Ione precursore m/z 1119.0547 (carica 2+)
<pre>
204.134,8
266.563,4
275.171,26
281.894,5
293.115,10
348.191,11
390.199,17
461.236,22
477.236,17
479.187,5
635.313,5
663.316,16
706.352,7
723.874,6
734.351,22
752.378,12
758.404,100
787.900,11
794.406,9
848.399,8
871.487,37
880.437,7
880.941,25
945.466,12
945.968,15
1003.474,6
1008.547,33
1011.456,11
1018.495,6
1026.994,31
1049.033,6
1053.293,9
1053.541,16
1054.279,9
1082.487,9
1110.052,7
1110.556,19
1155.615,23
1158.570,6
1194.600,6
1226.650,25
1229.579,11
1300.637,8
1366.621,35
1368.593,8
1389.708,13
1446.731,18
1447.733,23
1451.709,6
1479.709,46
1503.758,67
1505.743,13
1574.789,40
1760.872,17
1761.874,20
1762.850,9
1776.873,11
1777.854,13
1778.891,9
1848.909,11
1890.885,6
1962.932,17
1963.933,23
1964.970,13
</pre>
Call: ALYEWAGGYAFHLPTVADAGK 99%
PTMs: none
Mass error: -0.2 ppm
Intensity explained: 80%
Protein match: Uncharacterized protein (FEAC_09450, A0A0D8FVC6)
Species: Ferrimicrobium acidiphilum
Residues whose order the peaks leave open: A1-L2, P14-V16, G20-K21
Fragment matches:
| m/z | ion |
|---|---|
| 204.134 | y2 |
| 275.171 | y3 |
| 293.115 | YE internal |
| 348.191 | b3 |
| 390.199 | y4 |
| 461.236 | y5 |
| 477.236 | b4 |
| 663.316 | b5 |
| 706.352 | a6 |
| 723.874 | y14++ |
| 734.351 | b6 |
| 752.378 | y15++ |
| 758.404 | y8 |
| 787.900 | y16++ |
| 848.399 | b8 |
| 871.487 | y9 |
| 880.941 | y17++ |
| 945.466 | y18++ |
| 945.968 | y18++ M+1 |
| 1008.547 | y10 |
| 1011.456 | b9 |
| 1026.994 | y19++ |
| 1082.487 | b10 |
| 1110.052 | parent-H2O++ |
| 1155.615 | y11 |
| 1226.650 | y12 |
| 1366.621 | b12 |
| 1389.708 | y13 |
| 1446.731 | y14 |
| 1447.733 | y14 M+1 |
| 1451.709 | a13 |
| 1479.709 | b13 |
| 1503.758 | y15 |
| 1574.789 | y16 |
| 1760.872 | y17 |
| 1761.874 | y17 M+1 |
| 1776.873 | b16 |
| 1962.932 | b18 |
| 1963.933 | b18 M+1 |

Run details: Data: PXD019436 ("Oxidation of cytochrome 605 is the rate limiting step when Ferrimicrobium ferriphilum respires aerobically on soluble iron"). Taxon: Ferrimicrobium acidiphilum DSM 19497. Conditions of this sample: strain: DSM 19497; material: cells. The enzyme used for digestion was trypsin. Acquired on Orbitrap Fusion with HCD.